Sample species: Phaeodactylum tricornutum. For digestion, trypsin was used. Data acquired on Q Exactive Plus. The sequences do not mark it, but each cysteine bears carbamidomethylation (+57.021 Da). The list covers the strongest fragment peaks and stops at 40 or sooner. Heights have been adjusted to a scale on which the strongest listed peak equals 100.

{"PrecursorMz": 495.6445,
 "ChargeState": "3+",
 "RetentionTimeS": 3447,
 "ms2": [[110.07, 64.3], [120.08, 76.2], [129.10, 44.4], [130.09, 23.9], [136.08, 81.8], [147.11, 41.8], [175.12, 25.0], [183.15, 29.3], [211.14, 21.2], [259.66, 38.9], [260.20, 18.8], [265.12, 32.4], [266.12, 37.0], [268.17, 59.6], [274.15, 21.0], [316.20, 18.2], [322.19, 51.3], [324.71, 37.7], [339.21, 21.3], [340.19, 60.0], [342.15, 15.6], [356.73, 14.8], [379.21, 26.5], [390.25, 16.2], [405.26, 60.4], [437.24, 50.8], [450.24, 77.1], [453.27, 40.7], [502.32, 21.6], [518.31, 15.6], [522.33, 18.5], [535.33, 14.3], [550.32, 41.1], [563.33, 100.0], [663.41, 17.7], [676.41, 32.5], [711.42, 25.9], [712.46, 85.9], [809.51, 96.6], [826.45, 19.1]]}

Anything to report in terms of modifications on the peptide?
No, there is none to report.

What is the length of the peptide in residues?
Its length is 13 residues.

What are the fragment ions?
147.11 (y1 +K), 260.20 (y2 +L), 502.32 (y4 +EI), 712.46 (y6 +PI), 356.73 (y6²⁺), 809.51 (y7 +P), 405.26 (y7²⁺), 322.19 (b3 +ALH), 450.24 (b4 +Q), 563.33 (b5 +L), 676.41 (b6 +L), 129.10 (y1-H2O), 130.09 (y1-NH3), 535.33 (a5), 183.15 (internal LP-CO), 211.14 (internal LP), 266.12 (internal HQ), 340.19 (internal PIE), 379.21 (internal LHQ), 437.24 (internal PPIE), 453.27 (internal PIEI), 550.32 (internal PPIEI), 663.41 (internal PPIEIL), 110.07 (immonium H)

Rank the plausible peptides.
ALHQLLPPIEILK
Chance of being right: 99%

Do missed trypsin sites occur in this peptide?
None.

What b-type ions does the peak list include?
b3, b4, b5 and b6.

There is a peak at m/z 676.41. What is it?
m/z 676.41 is b6: the first 6 residues (ALHQLL), charge 1+.